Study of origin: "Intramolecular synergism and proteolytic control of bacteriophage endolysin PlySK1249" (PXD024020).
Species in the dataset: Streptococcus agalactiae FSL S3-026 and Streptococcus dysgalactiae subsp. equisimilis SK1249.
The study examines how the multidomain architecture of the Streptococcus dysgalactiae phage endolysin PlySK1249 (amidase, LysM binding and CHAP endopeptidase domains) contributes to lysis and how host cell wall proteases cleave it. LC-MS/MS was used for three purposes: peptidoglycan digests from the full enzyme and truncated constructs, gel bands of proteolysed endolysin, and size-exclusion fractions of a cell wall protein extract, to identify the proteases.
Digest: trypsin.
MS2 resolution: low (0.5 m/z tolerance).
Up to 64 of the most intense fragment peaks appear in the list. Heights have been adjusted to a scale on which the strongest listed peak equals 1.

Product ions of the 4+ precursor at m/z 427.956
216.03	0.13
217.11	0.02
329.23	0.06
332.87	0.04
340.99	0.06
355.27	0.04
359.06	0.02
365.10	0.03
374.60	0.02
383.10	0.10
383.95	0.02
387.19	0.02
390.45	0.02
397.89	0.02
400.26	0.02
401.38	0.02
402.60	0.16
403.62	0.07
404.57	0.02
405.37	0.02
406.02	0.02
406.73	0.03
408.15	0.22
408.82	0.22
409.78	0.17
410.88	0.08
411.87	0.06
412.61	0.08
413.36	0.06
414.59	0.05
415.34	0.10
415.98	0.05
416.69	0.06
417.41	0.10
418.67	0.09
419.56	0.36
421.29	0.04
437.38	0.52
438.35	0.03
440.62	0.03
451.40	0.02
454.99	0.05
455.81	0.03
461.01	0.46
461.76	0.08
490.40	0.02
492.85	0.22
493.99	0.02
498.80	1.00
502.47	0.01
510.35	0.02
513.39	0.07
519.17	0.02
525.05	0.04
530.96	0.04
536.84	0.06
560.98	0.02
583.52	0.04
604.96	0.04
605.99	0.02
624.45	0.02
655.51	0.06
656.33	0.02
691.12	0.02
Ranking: {"TNLATDNVHHSENTR": "near certain"}
Calculated mass: 1707.7925 Da
Matched intensity: 44%
Annotation:
216.03 b2
329.23 b3
383.10 b4-17
383.95 b4-17+i
400.26 b4
415.34 b8(2+)
437.38 y11(3+)
461.01 y12(3+)
498.80 y13(3+)
519.17 y4
604.96 y10(2+)